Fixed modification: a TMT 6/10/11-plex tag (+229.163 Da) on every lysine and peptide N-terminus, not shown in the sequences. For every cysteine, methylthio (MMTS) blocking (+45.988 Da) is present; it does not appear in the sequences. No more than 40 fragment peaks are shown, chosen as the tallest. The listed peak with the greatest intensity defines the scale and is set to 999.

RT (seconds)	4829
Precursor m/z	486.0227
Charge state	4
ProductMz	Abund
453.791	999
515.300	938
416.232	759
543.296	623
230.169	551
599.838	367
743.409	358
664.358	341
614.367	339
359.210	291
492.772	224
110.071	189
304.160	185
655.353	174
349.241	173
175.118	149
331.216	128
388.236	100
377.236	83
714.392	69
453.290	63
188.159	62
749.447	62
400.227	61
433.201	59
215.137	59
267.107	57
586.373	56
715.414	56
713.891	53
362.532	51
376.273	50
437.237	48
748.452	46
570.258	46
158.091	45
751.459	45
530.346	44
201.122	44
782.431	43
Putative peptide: EGVVEITGKHEER
Confidence in the match: 0.99
Modifications: only the fixed ones; Molecular formula: C78[13C]8H143N21[15N]2O27; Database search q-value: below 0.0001; Residues the ladder does not order: G8-K9
Ion assignments:
110.071	immonium H
158.091	y1-NH3
175.118	y1
215.137	int. IT
230.169	whole tag
267.107	int. HE
304.160	y2
331.216	a1
359.210	b1
362.532	y7^3+
388.236	a2
400.227	y8^3+
416.232	b2
433.201	y3
492.772	y6^2+
515.300	b3
543.296	y7^2+
570.258	y4
586.373	a4
599.838	y8^2+
614.367	b4
655.353	y9-H2O^2+
664.358	y9^2+
713.891	y10^2+
714.392	y10^2+ M+1
715.414	a5
743.409	b5

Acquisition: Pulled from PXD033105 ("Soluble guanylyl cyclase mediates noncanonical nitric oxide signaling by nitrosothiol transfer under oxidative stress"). The study covers Mus musculus and Rattus norvegicus. Proteins digested with trypsin, TMT 10-plex labelled, pooled, high-pH RP fractionated; biotinylated (formerly S-nitrosated) peptides enriched by avidin affinity; nano-LC C18 on Orbitrap, data-dependent CID MS/MS. Enzymatic digestion was performed using trypsin. Source instrument: Q Exactive HF.